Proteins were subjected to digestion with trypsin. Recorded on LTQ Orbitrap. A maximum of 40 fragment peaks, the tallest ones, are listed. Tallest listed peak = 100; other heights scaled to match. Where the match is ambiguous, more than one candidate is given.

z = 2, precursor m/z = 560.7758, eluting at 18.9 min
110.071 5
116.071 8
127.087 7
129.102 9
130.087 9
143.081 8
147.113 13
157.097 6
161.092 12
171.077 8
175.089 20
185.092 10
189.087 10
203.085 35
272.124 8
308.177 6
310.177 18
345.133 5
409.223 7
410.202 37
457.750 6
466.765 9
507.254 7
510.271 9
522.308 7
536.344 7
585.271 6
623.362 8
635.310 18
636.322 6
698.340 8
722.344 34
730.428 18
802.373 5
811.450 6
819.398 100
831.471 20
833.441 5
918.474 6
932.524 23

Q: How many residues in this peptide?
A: 12 residues long.

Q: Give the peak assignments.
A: 507.254 y5, 635.310 y7, 722.344 y8, 819.398 y9, 410.202 y9²⁺, 203.085 b2, 802.373 b9, 175.089 a2, 157.097 internal PS-CO, 185.092 internal PS

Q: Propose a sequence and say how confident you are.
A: AMVPSGASTGSR, 0.99
Another precursor seems to contribute: STTTGHLIYK, 2+, precursor 560.81. Ions: 147.113 y1, 189.087 b2, 310.177 y2, 536.344 y4, 730.428 y6, 831.471 y7, 932.524 y8